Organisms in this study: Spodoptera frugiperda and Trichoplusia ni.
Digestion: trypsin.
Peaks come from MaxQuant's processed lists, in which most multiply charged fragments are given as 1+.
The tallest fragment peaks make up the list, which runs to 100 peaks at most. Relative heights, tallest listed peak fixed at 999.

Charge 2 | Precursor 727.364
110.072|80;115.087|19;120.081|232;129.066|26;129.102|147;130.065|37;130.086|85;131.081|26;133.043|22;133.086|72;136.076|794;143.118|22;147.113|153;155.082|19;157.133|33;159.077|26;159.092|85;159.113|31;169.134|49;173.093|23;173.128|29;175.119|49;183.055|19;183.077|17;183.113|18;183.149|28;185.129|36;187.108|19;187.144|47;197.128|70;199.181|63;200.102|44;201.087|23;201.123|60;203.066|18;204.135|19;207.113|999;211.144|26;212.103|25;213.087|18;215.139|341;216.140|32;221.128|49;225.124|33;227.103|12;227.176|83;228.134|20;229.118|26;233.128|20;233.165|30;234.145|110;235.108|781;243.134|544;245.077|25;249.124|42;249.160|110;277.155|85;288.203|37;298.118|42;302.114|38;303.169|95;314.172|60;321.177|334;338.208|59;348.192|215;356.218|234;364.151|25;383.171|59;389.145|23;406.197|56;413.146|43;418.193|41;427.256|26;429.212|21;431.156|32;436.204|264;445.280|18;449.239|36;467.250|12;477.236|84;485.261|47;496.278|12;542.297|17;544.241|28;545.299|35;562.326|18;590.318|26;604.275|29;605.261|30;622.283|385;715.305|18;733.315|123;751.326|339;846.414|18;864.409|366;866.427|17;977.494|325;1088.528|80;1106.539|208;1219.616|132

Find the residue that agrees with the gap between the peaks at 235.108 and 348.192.
Delta = 113.084; match: leucine or isoleucine (L/I) (residue mass 113.084).

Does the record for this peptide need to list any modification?
Modifications to report: none.

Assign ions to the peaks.
147.113 (y1 +K) | 234.145 (y2 +S) | 321.177 (y3 +S) | 436.204 (y4 +D) | 622.283 (y5 +W) | 751.326 (y6 +E) | 864.409 (y7 +L) | 977.494 (y8 +L) | 1106.539 (y9 +E) | 1219.616 (y10 +L) | 235.108 (b2 +AY) | 348.192 (b3 +L) | 477.236 (b4 +E) | 590.318 (b5 +L) | 129.102 (y1-H2O) | 130.086 (y1-NH3) | 303.169 (y3-H2O) | 418.193 (y4-H2O) | 604.275 (y5-H2O) | 605.261 (y5-NH3) | 733.315 (y6-H2O) | 1088.528 (y9-H2O) | 207.113 (a2) | 449.239 (a4) | 562.326 (a5) | 199.181 (int LL-CO) | 203.066 (int DS) | 215.139 (int LE-CO) | 225.124 (int LE-H2O) | 227.176 (int LL) | 243.134 (int LE) | 249.160 (int YL-CO) | 277.155 (int YL) | 302.114 (int WD) | 338.208 (int LEL-H2O) | 356.218 (int LEL) | 389.145 (int WDS) | 406.197 (int YLE) | 413.146 (int EWD-H2O) | 429.212 (int LEW) | 431.156 (int EWD) | 485.261 (int ELLE) | 542.297 (int LLEW) | 544.241 (int LEWD) | 136.076 (imm Y) | 159.092 (imm W)

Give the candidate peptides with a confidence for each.
AYLELLEWDSSK
Posterior probability: 99%
Close rivals: none close